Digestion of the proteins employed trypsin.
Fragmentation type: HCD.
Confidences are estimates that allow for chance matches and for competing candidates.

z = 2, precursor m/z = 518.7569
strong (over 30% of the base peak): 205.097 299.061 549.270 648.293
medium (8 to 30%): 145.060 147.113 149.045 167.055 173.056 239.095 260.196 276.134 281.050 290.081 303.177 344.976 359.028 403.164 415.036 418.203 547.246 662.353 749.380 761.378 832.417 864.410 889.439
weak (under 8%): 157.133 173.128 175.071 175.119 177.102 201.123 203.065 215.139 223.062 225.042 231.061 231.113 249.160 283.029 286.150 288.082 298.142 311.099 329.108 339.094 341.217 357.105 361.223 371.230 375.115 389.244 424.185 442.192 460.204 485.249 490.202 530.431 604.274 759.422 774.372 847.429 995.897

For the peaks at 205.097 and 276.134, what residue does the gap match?
A difference of 71.037 is observed; it matches alanine (A), residue mass 71.037.

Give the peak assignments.
175.119 (y1) | 303.177 (y3) | 418.203 (y4) | 547.246 (y5) | 648.293 (y6) | 761.378 (y7) | 832.417 (y8) | 889.439 (y9) | 205.097 (b2) | 276.134 (b3) | 286.150 (y3-NH3) | 177.102 (a2)

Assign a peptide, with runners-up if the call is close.
FGAITEDGAR 99%
Another precursor seems to contribute: GDDSIC(+57.02)ELK (2+, m/z 518.73): 147.113 (y1) | 173.056 (b2) | 260.196 (y2) | 288.082 (b3) | 375.115 (b4) | 549.270 (y4) | 662.353 (y5) | 749.380 (y6) | 864.410 (y7)